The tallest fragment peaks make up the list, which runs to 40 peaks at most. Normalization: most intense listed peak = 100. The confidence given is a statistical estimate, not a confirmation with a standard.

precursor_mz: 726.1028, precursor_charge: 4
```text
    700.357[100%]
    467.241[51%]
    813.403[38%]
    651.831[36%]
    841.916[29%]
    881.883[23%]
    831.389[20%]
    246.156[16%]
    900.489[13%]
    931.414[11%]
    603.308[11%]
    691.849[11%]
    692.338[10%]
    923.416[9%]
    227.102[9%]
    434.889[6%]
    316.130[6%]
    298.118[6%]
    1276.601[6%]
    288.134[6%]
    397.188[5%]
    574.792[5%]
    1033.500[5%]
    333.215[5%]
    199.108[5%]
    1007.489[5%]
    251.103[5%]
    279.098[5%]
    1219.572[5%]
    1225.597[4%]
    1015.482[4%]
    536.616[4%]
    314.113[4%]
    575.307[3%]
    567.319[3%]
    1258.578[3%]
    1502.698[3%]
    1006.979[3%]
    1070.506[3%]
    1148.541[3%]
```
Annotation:
199.108 → int. PE-CO
227.102 → int. PE
251.103 → int. YS
434.889 → y12 3+
467.241 → y13 3+
574.792 → y10 2+
603.308 → b5
651.831 → y12 2+
691.849 → y13-NH3 2+
700.357 → y13 2+
813.403 → y15 2+
841.916 → y16 2+
1006.979 → y19 2+
1007.489 → y19 2+ isotope
1015.482 → b10-H2O
1033.500 → b10
1219.572 → b11
1258.578 → b12-H2O
1276.601 → b12
1502.698 → b14
Match: MKETIQGTGSWGPEPPGPGTTYSNPRR, probability 90%
PTMs: none; Calculated monoisotopic mass: 2900.3875 Da; Mass error: -1.9 ppm; From protein: Sentrin-specific protease 3 (Senp3, Q9EP97); Protein positions: 1-27; Organism: Mus musculus

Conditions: The sample analysed here came from Mus musculus. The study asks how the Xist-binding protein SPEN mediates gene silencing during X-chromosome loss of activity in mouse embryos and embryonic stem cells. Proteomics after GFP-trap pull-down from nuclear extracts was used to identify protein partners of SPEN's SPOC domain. Conditions of this sample: material: nuclear extract; extract: GFP-trap immunoprecipitate. The proteins underwent trypsin digestion. Tandem mass spectra were obtained on Q Exactive HF-X by means of HCD fragmentation.